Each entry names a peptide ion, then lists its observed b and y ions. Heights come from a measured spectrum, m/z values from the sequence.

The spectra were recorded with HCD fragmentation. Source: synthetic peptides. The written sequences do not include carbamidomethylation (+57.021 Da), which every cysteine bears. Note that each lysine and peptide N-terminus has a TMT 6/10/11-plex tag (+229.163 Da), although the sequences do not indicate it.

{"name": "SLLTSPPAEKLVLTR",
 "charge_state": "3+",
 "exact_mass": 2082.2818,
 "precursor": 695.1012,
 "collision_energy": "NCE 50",
 "m_z": [175.1190, 276.1666, 317.2022, 389.2507, 430.2863, 479.8342, 488.3191, 543.3704, 601.4032, 628.4004, 644.4180, 676.9268, 731.4501, 741.9503, 798.4922, 925.5556, 958.6611, 1087.7036, 1125.6353, 1158.7407, 1255.7936, 1352.8463, 1439.8783, 1540.9260],
 "y": [48, 9, 95, 10, 100, 2, 10, 58, 10, 8, 31, 4, 20, 2, 1, 1, 6, 2, 2, 3, 11, 9, 2, 2],
 "assignment": ["y1", "y2", "b1", "y3", "b2", "y6^2+", "y4", "b3", "y5", "y9^2+", "b4", "y10^2+", "b5", "b10^2+", "b11^2+", "b7", "y6", "y7", "b9", "y8", "y9", "y10", "y11", "y12"]}

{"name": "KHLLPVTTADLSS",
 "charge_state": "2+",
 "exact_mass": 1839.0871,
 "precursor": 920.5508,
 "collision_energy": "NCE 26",
 "m_z": [573.8918, 587.4281, 624.4156, 674.9395, 694.3254, 710.4580, 724.4870, 767.9715, 824.5135, 837.5711, 868.0295, 890.4465, 950.6552, 1003.5306, 1146.7764],
 "y": [17, 5, 10, 7, 1, 13, 3, 100, 42, 8, 23, 10, 26, 2, 4],
 "assignment": ["b6^2+", "b1", "b7^2+", "b8^2+", "y7", "b9^2+", "b2", "b10^2+", "b11^2+", "b3", "b12^2+", "y9", "b4", "y10", "b6"]}

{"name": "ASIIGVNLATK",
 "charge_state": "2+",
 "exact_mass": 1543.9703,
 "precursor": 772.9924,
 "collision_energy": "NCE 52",
 "m_z": [301.2073, 376.2757, 388.2393, 477.3234, 501.3234, 548.3605, 614.4075, 661.4446, 671.4290, 770.4974, 775.4875, 884.5403],
 "y": [54, 12, 100, 8, 35, 5, 11, 2, 18, 3, 1, 3],
 "assignment": ["b1", "y1", "b2", "y2", "b3", "y3", "b4", "y4", "b5", "b6", "y5", "b7"]}

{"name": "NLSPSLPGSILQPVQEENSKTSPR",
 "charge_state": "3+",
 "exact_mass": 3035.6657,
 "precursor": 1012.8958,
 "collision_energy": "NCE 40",
 "m_z": [175.1190, 272.1717, 344.2131, 359.2037, 452.7743, 457.2972, 460.2514, 509.7958, 544.3292, 574.3171, 638.8384, 641.3820, 702.8677, 728.4140, 752.4019, 800.9282, 817.5093, 841.4981, 904.5413, 921.4996, 995.5723, 1018.5843, 1082.6044, 1098.5947, 1147.6268, 1195.6884, 1198.6528, 1247.1792, 1276.6694, 1308.7725, 1404.7280, 1436.8311, 1503.7965, 1600.8492, 1728.9078, 1841.9918],
 "y": [7, 7, 46, 7, 2, 38, 6, 3, 75, 4, 1, 2, 4, 66, 3, 22, 3, 100, 6, 2, 7, 11, 24, 3, 11, 10, 2, 1, 11, 5, 11, 2, 5, 42, 3, 3],
 "assignment": ["y1", "y2", "b1", "y3", "y6^2+", "b2", "y4", "y7^2+", "b3", "y8^2+", "y9^2+", "b4", "y10^2+", "b5", "y11^2+", "y12^2+", "y5", "b6", "y6", "y14^2+", "b8", "y7", "b9", "y18^2+", "y8", "b10", "y20^2+", "y21^2+", "y9", "b11", "y10", "b12", "y11", "y12", "y13", "y14"]}

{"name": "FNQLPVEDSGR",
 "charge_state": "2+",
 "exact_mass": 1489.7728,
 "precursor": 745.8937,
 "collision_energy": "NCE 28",
 "m_z": [175.1190, 232.1404, 319.1725, 377.2386, 434.1994, 491.2816, 563.2420, 619.3401, 732.4242, 759.3632, 872.4472, 928.5453, 1057.5880, 1114.5487, 1172.6149, 1316.6685],
 "y": [15, 3, 100, 14, 15, 9, 2, 25, 36, 24, 3, 4, 3, 3, 7, 3],
 "assignment": ["y1", "y2", "y3", "b1", "y4", "b2", "y5", "b3", "b4", "y7", "y8", "b6", "b7", "y10", "b8", "b10"]}

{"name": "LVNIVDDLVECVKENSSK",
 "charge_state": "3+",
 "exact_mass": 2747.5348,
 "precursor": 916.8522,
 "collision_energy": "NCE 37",
 "m_z": [343.2543, 376.2757, 442.3227, 463.3078, 550.3398, 556.3656, 575.8452, 625.3795, 664.3827, 669.4497, 705.3948, 768.5181, 769.9161, 793.4253, 819.4503, 875.9923, 883.5450, 933.5058, 978.5656, 991.0192, 998.5720, 1040.5535, 1043.0869, 1097.0955, 1100.1084, 1111.6560, 1143.6244, 1150.6832, 1154.1169, 1187.1404, 1203.6511, 1210.7245, 1249.7516, 1339.7671, 1409.7822, 1499.7977, 1538.8248, 1598.8661, 1637.8933, 1750.9773, 1866.0043, 1981.0312],
 "y": [100, 23, 67, 19, 21, 73, 27, 15, 37, 65, 50, 31, 35, 40, 21, 63, 50, 52, 25, 31, 83, 52, 21, 21, 10, 31, 8, 33, 46, 6, 38, 23, 12, 17, 19, 6, 23, 6, 10, 2, 2, 6],
 "assignment": ["b1", "y1", "b2", "y2", "y3", "b3", "y6^2+", "y7^2+", "y4", "b4", "y8^2+", "b5", "y9^2+", "y5", "y10^2+", "y11^2+", "b6", "y12^2+", "b13^2+", "y13^2+", "b7", "y14^2+", "b14^2+", "y15^2+", "b15^2+", "b8", "b16^2+", "y6", "y16^2+", "b17^2+", "y17^2+", "b9", "y7", "b10", "y8", "b11", "y9", "b12", "y10", "y11", "y12", "y13"]}

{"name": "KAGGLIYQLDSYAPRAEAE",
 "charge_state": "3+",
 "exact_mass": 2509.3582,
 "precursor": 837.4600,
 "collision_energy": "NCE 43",
 "m_z": [148.0604, 219.0975, 294.2177, 329.7362, 358.2470, 386.7577, 443.2997, 499.8418, 575.2784, 581.3734, 587.4281, 645.4027, 658.4652, 672.3311, 715.4867, 743.3682, 759.4583, 772.5081, 885.5922, 906.4316, 993.4636, 998.6763, 1108.4906, 1161.7396, 1221.5746, 1349.6332, 1512.6965],
 "y": [4, 4, 5, 4, 11, 74, 100, 48, 4, 14, 13, 11, 4, 16, 5, 10, 4, 21, 20, 6, 25, 8, 11, 3, 6, 2, 2],
 "assignment": ["y1", "y2", "b1^2+", "b2^2+", "b3^2+", "b4^2+", "b5^2+", "b6^2+", "y5", "b7^2+", "b1", "b8^2+", "b2", "y6", "b3", "y7", "b10^2+", "b4", "b5", "y8", "y9", "b6", "y10", "b7", "y11", "y12", "y13"]}